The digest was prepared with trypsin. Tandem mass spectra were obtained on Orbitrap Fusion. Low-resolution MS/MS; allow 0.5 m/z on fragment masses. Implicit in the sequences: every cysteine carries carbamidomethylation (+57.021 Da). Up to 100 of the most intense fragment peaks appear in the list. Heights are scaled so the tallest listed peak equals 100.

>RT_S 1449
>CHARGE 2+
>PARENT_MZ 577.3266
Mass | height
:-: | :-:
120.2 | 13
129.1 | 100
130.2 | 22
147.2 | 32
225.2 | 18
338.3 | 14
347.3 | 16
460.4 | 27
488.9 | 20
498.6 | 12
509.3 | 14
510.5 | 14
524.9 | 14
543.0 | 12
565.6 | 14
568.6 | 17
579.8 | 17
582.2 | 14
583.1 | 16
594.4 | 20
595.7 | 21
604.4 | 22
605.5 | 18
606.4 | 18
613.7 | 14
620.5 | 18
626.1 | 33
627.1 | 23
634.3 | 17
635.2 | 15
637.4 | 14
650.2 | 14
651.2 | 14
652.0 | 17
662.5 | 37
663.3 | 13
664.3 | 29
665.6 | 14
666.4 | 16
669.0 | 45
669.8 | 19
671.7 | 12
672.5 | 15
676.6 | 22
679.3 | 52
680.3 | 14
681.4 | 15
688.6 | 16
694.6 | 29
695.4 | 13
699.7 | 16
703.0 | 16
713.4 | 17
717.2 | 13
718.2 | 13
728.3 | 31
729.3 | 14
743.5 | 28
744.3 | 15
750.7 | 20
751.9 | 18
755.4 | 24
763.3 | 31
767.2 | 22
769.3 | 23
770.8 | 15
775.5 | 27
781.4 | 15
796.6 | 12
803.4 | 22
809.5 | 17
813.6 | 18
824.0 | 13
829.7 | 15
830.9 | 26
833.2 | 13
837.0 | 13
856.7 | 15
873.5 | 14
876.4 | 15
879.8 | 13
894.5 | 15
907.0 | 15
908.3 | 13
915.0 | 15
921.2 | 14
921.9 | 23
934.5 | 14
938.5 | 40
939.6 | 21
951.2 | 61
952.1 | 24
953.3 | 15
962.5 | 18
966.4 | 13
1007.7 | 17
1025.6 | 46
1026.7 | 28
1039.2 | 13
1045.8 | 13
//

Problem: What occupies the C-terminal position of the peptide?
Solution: Residue: lysine (K).

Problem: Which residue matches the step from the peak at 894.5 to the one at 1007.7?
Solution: The residue mass of leucine or isoleucine (L/I) is 113.1, which matches the gap of 113.2.

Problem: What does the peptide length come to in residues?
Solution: The peptide has 10 residues.

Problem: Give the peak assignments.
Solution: y1+ +K (147.2) | y3+ +SI (347.3) | y4+ +I (460.4) | y6+ +SD (662.5) | y7+ +I (775.5) | y8+ +Y (938.5) | y9+ +S (1025.6) | b8+ (894.5) | b9+ +I (1007.7) | y1-H2O+ (129.1) | parent-H2O++ (568.6) | y6+ isotope (663.3) | y8+ isotope (939.6) | y9+ isotope (1026.7)

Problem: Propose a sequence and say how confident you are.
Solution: KSYISDISIK
Match probability: 0.99
Alternatives: none